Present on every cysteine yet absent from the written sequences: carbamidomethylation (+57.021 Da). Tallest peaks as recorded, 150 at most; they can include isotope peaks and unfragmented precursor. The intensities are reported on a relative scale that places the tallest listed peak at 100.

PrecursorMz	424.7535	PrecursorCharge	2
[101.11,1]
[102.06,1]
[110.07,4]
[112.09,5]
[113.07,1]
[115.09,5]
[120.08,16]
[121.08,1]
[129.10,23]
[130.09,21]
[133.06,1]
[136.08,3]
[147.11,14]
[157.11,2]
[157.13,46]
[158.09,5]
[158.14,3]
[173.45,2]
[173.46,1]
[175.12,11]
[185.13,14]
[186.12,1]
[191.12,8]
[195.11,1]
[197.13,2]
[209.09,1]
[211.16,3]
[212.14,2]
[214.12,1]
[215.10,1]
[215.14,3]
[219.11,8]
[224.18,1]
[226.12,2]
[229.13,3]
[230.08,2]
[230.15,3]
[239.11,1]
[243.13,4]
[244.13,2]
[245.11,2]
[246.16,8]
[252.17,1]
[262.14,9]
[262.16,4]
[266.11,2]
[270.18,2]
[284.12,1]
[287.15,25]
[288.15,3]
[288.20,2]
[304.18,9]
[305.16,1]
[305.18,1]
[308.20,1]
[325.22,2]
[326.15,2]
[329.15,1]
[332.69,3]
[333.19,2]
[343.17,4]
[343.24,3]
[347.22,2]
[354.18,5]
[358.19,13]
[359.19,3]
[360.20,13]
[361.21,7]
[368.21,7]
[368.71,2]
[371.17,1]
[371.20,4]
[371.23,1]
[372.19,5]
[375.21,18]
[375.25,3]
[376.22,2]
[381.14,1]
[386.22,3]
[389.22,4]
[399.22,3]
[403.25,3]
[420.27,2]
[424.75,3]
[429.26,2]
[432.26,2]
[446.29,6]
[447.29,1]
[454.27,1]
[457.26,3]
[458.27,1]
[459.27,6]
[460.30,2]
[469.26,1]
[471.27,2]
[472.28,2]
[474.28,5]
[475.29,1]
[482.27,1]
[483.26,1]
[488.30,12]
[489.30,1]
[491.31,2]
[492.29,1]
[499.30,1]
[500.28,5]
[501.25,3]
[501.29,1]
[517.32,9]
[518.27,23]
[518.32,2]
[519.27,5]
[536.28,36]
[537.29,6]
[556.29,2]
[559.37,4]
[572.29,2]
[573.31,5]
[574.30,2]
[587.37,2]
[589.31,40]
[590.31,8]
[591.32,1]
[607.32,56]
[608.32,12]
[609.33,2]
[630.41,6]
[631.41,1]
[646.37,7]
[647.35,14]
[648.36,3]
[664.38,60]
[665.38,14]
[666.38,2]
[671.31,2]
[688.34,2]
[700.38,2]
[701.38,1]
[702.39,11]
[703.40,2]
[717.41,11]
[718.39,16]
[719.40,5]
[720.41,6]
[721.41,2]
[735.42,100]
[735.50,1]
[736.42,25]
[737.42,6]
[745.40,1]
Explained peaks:
  101.11 K immonium
  112.09 R-17 immonium
  120.08 F immonium
  121.08 F immonium isotope
  129.10 y1-18
  130.09 y1-17
  147.11 y1
  157.13 a2
  158.14 a2 isotope
  185.13 b2
  191.12 internal AF-28
  215.10 internal VD
  219.11 internal AF
  244.13 y2-18
  245.11 y2-17
  262.14 y2
  304.18 internal FR
  305.18 internal FR isotope
  332.69 y5^2+
  333.19 y5^2+ isotope
  361.21 y3
  368.21 y6^2+
  368.71 y6^2+ isotope
  371.20 internal RVD
  375.21 internal AFR
  376.22 internal AFR isotope
  403.25 internal FRV
  424.75 precursor^2+
  460.30 a4
  471.27 b4-17
  474.28 internal AFRV
  475.29 internal AFRV isotope
  488.30 b4
  489.30 b4 isotope
  499.30 y4-18
  500.28 y4-17
  501.29 y4-17 isotope
  517.32 y4
  518.27 internal FRVD
  518.32 y4 isotope
  519.27 internal FRVD isotope
  559.37 a5
  587.37 b5
  646.37 y5-18
  647.35 y5-17
  648.36 y5-17 isotope
  664.38 y5
  665.38 y5 isotope
  666.38 y5 2nd isotope
  702.39 b6
  703.40 b6 isotope
  717.41 y6-18
  718.39 y6-17
  719.40 y6-17 isotope
  735.42 y6
  736.42 y6 isotope
  737.42 y6 2nd isotope
Potential peptides:
#1 LAFRVDK - secure, 99%
Mods: none; Error: +1.0 ppm; From protein: Large ribosomal subunit protein uL1 (rplA, Q8RHI3); Protein positions: 162-168; Order taken from the database: none

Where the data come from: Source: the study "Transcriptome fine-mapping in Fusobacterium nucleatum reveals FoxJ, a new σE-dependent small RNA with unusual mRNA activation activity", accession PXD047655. Taxonomy: Fusobacterium nucleatum subsp. nucleatum ATCC 23726. Experimental condition: strain: ATCC 23726; material: cells; genome: NZ_CP028109.1. The proteins had been digested by trypsin. Instrument used: Orbitrap Fusion. Fragmentation used: HCD.